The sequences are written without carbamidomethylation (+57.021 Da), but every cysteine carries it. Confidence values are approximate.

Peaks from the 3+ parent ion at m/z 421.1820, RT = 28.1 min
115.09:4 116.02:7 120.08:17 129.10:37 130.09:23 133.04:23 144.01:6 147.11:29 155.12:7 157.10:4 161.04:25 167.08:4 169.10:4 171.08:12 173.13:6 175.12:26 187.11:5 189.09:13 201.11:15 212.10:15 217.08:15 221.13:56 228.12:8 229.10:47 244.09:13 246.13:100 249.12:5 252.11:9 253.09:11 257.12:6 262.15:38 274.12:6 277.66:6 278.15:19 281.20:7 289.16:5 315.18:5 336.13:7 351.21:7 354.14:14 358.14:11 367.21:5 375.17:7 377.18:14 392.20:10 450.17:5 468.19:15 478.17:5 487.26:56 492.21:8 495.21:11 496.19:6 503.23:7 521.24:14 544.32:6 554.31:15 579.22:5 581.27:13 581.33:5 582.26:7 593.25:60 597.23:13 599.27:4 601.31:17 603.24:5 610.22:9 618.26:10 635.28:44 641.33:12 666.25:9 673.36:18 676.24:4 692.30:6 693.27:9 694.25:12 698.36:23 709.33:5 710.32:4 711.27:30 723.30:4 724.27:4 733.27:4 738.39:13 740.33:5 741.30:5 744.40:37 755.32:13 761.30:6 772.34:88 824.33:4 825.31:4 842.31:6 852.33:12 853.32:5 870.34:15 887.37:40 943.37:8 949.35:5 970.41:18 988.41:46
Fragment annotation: 147.11 = y1, 278.15 = y2, 392.20 = y3, 521.24 = y4, 635.28 = y5, 772.34 = y6, 887.37 = y7, 988.41 = y8, 274.12 = b2, 375.17 = b3, 741.30 = b6, 870.34 = b7, 129.10 = y1-H2O, 130.09 = y1-NH3, 503.23 = y4-H2O, 618.26 = y5-NH3, 755.32 = y6-NH3, 970.41 = y8-H2O, 724.27 = b6-NH3, 852.33 = b7-H2O, 853.32 = b7-NH3, 133.04 = a1, 246.13 = a2, 336.13 = int. TDH-H2O, 354.14 = int. TDH, 358.14 = int. NEN, 468.19 = int. TDHN
Sequence: CITDHNENMK 99%
Precursor mass error: +1.2 ppm
Bond coverage: 8 of 9
Protein match: DUF4776 domain-containing protein (g.28630, A0A1B6FYN2)
Location: 319-328
Neutral mass: 1260.524 Da

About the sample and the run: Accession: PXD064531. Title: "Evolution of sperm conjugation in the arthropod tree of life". Experimental condition: organism: Cuerna striata; material: spermatostyles (pooled from several males); extract: SDS-PAGE gel slice, in-gel tryptic digest; fraction: gel slice 2. The proteins had been digested by trypsin. Mass spectrometer used: Orbitrap Fusion Lumos.